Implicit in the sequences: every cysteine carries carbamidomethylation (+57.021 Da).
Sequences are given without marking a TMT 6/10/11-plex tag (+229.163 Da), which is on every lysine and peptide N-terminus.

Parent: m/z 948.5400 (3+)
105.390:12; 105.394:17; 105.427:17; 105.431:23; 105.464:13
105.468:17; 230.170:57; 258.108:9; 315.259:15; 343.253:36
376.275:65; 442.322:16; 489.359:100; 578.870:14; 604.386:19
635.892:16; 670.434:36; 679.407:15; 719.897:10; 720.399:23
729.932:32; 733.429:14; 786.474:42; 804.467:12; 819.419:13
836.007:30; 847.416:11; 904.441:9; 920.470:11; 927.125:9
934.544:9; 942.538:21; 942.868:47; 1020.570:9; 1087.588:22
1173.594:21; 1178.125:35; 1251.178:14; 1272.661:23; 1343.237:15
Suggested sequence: IVIDKENSTIVD(-18.01)GAGSAEDIK
Match probability: 45%
Runners-up: IVIDKENSTIVDGAGS(-18.01)AEDIK (prob. 40%); something unlisted (prob. 15%)
These differ only in where the modification sits.
Protein: Chaperonin GroEL (groL, A0A6P1ZMB9)
Location: 322-342
Taxon: Oceanidesulfovibrio marinus
Measured neutral mass: 2842.598 Da
What each peak is for the leading candidate:
376.275,y1
489.359,y2
604.386,y3
733.429,y4
804.467,y5
1173.594,y10
1272.661,y11
1087.588,y17++
1251.178,y20++
343.253,b1
442.322,b2
670.434,b4
578.870,b6++
635.892,b7++
679.407,b8++
729.932,b9++
786.474,b10++
836.007,b11++
1020.570,b16++
1178.125,b19++
315.259,a1
942.538,prec-H2O+++
942.868,prec-NH3+++
230.170,tag ion

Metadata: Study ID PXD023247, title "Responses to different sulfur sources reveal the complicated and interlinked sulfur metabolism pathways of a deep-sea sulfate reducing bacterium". The sample was prepared from Oceanidesulfovibrio marinus. Recorded for this sample: run type: fraction series; strain: CS1; material: cells. Proteins were cut into peptides with trypsin. Fragmentation by HCD; spectra measured on Q Exactive Plus.